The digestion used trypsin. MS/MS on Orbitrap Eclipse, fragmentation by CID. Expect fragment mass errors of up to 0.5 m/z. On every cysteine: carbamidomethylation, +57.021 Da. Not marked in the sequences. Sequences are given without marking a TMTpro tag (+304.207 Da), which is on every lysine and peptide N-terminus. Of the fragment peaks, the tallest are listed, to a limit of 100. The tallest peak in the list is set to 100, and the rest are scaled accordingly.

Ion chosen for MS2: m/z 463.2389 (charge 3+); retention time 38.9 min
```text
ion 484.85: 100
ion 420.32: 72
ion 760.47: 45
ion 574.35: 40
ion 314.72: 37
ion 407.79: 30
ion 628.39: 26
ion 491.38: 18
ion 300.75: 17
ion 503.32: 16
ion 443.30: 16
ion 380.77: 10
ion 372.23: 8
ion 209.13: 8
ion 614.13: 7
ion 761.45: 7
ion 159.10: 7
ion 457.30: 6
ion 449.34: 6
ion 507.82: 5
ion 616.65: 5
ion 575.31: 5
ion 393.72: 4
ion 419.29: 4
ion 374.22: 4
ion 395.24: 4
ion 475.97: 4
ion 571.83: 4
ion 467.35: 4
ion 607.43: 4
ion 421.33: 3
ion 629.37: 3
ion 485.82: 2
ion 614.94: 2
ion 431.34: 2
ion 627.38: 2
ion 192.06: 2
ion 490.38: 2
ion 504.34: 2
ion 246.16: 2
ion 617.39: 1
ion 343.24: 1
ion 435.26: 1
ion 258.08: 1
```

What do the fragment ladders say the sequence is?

Neutral mass 1386.695 Da (precursor m/z 463.2389, 3+).

Start at 19.018 (water plus a proton) and follow the y series from the C-terminus:
y(n) 374.22: +355.20 = a gap, left open
y(n) 503.32: +129.10 = E
y(n) 574.35: +71.03 = A
y(n) 760.47: +186.12 = W
Difference between MH+ and the last y ion: 627.23 = a mass that would fit C(+57.02) + Y, or H + W, after taking off the terminal +304.21

b series, read from the N-terminus, starting from a proton (1.007):
b1 420.32: +419.31 = D with the terminal +304.21
b2 491.38: +71.06 = A
b3 628.39: +137.01 = H

What the steps support is DAHWAE<gap 355.20>; they leave the rest open.

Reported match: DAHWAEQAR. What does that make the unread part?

QAR weighs 355.197, for the gap of 355.20.
Calculated mass 1386.697 Da; observed 1386.695 Da.

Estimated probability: 99%
Explained peaks: y3 = 374.22; y4 = 503.32; y5 = 574.35; y6 = 760.47; y6^2 = 380.77; y7^2 = 449.34; y8^2 = 484.85; b1 = 420.32; b2 = 491.38; b3 = 628.39; b3^2 = 314.72; b4^2 = 407.79; b5^2 = 443.30; b6^2 = 507.82; b7^2 = 571.83; b8^2 = 607.43; Imm-W = 159.10; b1+i = 421.33; y4+i = 504.34; y5+i = 575.31; b3+i = 629.37; y6+i = 761.45